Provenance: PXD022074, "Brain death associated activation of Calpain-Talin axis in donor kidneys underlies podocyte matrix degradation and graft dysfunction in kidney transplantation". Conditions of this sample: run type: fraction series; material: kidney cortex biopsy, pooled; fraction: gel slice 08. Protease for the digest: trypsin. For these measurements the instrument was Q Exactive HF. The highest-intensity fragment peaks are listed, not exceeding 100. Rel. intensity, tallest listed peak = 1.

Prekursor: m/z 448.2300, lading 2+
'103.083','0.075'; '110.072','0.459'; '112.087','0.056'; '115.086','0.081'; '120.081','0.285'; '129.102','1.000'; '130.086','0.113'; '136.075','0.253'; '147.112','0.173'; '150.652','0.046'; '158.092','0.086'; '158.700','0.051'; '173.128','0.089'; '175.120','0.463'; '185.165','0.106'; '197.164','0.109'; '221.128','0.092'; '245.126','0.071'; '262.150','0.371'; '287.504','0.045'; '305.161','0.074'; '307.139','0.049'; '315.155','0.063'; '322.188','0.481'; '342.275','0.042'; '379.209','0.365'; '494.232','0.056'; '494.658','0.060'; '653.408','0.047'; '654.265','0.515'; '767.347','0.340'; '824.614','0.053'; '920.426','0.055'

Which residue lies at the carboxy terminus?
R = arginine.

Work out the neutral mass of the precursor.
The value is 894.445 Da, the product of (m/z − 1.00728) and 2.

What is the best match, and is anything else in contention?
* KIC(cam)DGFR (0.90)

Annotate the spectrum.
{"112.087": "imm. R-NH3", "120.081": "imm. F", "158.092": "y1-NH3", "175.120": "y1", "305.161": "y2-NH3", "322.188": "y2", "379.209": "y3", "494.232": "y4", "654.265": "y5", "767.347": "y6"}

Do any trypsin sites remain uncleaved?
Cleavage did not occur after K1; the total is 1.

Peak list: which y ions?
y1, y2, y3, y4, y5 and y6.